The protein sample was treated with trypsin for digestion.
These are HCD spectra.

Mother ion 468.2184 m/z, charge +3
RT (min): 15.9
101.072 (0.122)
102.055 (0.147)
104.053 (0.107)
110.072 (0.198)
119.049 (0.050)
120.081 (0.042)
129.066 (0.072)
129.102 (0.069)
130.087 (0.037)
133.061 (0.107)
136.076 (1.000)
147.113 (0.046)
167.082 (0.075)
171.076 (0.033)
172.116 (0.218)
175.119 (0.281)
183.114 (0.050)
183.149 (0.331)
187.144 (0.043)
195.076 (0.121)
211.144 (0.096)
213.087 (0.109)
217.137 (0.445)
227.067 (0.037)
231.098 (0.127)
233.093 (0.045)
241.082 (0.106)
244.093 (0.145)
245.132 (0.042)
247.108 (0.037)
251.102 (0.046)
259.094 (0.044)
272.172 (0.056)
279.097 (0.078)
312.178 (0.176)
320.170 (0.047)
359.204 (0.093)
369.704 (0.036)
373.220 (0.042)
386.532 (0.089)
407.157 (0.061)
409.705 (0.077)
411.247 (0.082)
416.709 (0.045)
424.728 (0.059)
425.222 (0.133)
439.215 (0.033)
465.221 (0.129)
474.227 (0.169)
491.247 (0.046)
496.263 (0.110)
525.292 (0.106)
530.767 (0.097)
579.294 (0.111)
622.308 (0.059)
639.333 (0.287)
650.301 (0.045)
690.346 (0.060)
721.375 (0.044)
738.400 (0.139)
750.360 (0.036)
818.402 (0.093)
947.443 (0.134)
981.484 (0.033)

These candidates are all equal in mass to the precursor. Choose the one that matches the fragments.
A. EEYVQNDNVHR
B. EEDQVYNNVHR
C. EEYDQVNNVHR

The answer is C. b and y ions with a match: 7 for A, 7 for B and 11 for C.

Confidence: 99%
Explained peaks: 101.072: Imm-Q | 102.055: a1+ | 110.072: Imm-H | 136.076: Imm-Y | 175.119: y1+ | 231.098: a2+ | 241.082: b2-H2O+ | 244.093: int. DQ | 251.102: int. YD-CO | 259.094: b2+ | 279.097: int. YD | 312.178: y2+ | 320.170: y5++ | 369.704: y6++ | 407.157: int. YDQ | 411.247: y3+ | 425.222: y7-NH3++ | 465.221: int. NNVH | 491.247: y8++ | 525.292: y4+ | 622.308: y5-NH3+ | 639.333: y5+ | 721.375: y6-NH3+ | 738.400: y6+ | 981.484: y8+
Likely co-fragmented peptide: MIPIEGAGHHSPR (3+), giving 245.132: b2+ | 272.172: y2+ | 359.204: y3+ | 496.263: y4+ | 690.346: y6+ | 818.402: y8+ | 947.443: y9+